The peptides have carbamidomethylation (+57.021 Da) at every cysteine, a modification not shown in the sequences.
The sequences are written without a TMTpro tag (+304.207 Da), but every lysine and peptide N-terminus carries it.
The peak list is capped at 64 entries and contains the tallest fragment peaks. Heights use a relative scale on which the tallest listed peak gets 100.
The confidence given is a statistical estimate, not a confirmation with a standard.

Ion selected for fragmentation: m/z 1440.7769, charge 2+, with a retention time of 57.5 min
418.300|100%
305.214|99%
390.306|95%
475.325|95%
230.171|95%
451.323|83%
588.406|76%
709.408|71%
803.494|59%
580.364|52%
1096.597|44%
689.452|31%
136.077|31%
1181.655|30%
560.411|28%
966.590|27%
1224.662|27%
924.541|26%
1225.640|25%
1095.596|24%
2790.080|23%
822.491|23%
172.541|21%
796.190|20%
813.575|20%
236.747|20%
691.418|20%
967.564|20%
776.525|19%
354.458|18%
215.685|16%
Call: IGITNYEEYSLIQETIEEK
Chance of being right: 0.99
Lower-ranked matches: none
Mods: only the fixed ones
Chemical formula: C117[13C]14H208N24[15N]4O43
Mass error: +3.2 ppm
Intensity explained: 67%
Bonds covered: 11 of 18
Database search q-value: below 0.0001
From protein: Talin-2 (Tln2, Q71LX4)
Position in protein: 121-139
Order taken from the database: Y6-E7, Y9-T15
Assigned peaks:
418.300|100% = b1
305.214|99% = intact tag
390.306|95% = a1
475.325|95% = b2
230.171|95% = ?
451.323|83% = y1
588.406|76% = b3
709.408|71% = y3
803.494|59% = b5
580.364|52% = y2
1096.597|44% = ?
689.452|31% = b4
136.077|31% = Y immonium
1181.655|30% = ?
560.411|28% = a3
966.590|27% = ?
1224.662|27% = b8
924.541|26% = ?
1225.640|25% = ?
1095.596|24% = b7
2790.080|23% = ?
822.491|23% = y4
172.541|21% = ?
796.190|20% = ?
813.575|20% = ?
236.747|20% = ?
691.418|20% = ?
967.564|20% = ?
776.525|19% = ?
354.458|18% = ?
215.685|16% = ?

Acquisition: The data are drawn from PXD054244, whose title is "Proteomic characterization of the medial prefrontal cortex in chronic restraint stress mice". Taxon: Mus musculus. Experimental condition: material: medial prefrontal cortex. Digestion of the proteins employed trypsin. Measured on Orbitrap Fusion Lumos.